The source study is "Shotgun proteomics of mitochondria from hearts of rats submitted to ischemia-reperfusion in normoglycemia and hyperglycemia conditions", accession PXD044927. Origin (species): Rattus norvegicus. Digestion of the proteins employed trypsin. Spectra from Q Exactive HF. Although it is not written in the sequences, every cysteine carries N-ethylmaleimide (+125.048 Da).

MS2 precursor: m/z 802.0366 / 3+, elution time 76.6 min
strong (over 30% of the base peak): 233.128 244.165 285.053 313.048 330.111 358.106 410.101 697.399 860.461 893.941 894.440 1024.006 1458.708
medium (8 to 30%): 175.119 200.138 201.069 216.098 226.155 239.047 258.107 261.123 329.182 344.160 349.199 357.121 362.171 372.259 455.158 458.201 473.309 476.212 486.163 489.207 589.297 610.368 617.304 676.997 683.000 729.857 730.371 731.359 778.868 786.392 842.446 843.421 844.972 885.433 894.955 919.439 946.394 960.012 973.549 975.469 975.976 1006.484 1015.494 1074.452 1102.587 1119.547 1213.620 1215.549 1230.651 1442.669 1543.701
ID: CEPYTNLCQEIYSHTKPK (99%)
PTMs: only the fixed ones
Error: +0.2 ppm
Matched intensity: 69%
Backbone bonds with an ion: 15 of 17
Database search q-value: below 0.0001
Species: Rattus norvegicus
Measured neutral mass: 2403.088 Da
Assignments: {"201.07": "a1", "216.10": "internal TN", "226.16": "y2-H2O", "233.13": "internal PY-CO", "244.17": "y2", "258.11": "internal QE", "261.12": "internal PY", "329.18": "internal TNL", "330.11": "a2", "344.16": "internal PYT-H2O", "349.20": "y6^2", "357.12": "internal CQ", "358.11": "b2", "362.17": "internal PYT", "372.26": "y3", "455.16": "b3", "473.31": "y4", "476.21": "internal PYTN", "486.16": "internal CQE", "489.21": "internal YSHT", "589.30": "internal PYTNL", "610.37": "y5", "683.00": "y16^3", "697.40": "y6", "729.86": "y11^2", "786.39": "y12^2", "842.45": "y7-H2O", "843.42": "y13^2", "860.46": "y7", "885.43": "y14-NH3^2", "893.94": "y14^2", "894.44": "y14^2 isotope", "946.39": "b7", "973.55": "y8", "975.47": "y15^2", "975.98": "y15^2 isotope", "1015.49": "y16-NH3^2", "1024.01": "y16^2", "1102.59": "y9", "1213.62": "y10-NH3", "1230.65": "y10", "1458.71": "y11"}